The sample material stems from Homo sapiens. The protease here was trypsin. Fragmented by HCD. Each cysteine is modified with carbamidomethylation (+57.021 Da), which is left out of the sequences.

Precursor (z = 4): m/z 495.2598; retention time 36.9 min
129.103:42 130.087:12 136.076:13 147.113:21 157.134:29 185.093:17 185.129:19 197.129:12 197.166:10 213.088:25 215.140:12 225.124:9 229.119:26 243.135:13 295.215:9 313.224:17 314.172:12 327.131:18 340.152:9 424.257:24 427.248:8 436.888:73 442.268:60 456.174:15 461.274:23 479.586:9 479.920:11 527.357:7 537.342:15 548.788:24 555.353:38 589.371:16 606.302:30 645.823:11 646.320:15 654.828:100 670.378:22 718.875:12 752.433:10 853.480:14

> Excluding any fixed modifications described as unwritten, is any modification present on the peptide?
Nope.

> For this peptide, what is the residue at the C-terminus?
Lysine (K).

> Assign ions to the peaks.
y1 +K (147.113), y4 +SNL (461.274), y5 +K (589.371), y5+++ (197.129), y6 +Y (752.433), y7 +T (853.480), y7++ (427.248), y9++ +NE (548.788), y10++ +D (606.302), y11++ +P (654.828), y11+++ (436.888), b3 +KAL (313.224), b4 +E (442.268), b5 +L (555.353), b6 +D (670.378), y1-H2O (129.103), y1-NH3 (130.087), y11-H2O++ (645.823), y11-NH3++ (646.320), b3-H2O (295.215), b4-H2O (424.257), b5-H2O (537.342), a5 (527.357), internal AL-CO (157.134), internal DP-CO (185.093), internal AL (185.129), internal DP (213.088), internal LE-CO (215.140), internal LE-H2O (225.124), internal LD (229.119), internal LE (243.135), internal ALE (314.172), internal PDN (327.131), internal PDNE (456.174), Y immonium (136.076)

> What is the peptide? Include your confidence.
KALELDPDNETYKSNLK (very high)

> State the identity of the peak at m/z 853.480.
m/z 853.480 is labelled y7, which refers to the last 7 residues (TYKSNLK), charge 1+.